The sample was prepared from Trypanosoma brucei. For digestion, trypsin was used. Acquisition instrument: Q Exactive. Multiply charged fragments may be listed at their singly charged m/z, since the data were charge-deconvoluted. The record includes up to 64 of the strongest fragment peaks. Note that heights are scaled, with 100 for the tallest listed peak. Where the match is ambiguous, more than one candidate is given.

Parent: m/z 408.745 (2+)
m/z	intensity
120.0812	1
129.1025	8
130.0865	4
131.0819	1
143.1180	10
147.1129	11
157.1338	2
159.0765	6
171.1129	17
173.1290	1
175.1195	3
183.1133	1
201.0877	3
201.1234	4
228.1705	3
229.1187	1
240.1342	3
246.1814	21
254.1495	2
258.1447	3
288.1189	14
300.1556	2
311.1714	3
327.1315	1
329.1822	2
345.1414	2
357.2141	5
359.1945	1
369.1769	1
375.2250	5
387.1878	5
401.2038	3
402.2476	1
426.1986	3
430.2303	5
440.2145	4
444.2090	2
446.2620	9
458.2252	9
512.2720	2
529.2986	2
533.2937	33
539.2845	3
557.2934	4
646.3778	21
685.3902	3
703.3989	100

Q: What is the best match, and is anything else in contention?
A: IGLSAEVK (confidence 99%)

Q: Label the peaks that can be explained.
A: 147.1129 -> y1; 246.1814 -> y2; 375.2250 -> y3; 446.2620 -> y4; 533.2937 -> y5; 646.3778 -> y6; 703.3989 -> y7; 171.1129 -> b2; 129.1025 -> y1-H2O; 130.0865 -> y1-NH3; 228.1705 -> y2-H2O; 357.2141 -> y3-H2O; 258.1447 -> y5-H2O++; 685.3902 -> y7-H2O; 143.1180 -> a2; 131.0819 -> SA-CO internal; 159.0765 -> SA internal; 173.1290 -> LS-CO internal; 183.1133 -> LS-H2O internal; 201.0877 -> AE internal; 201.1234 -> LS internal; 229.1187 -> EV internal; 288.1189 -> SAE internal; 300.1556 -> AEV internal; 329.1822 -> GLSA internal; 387.1878 -> SAEV internal; 401.2038 -> LSAE internal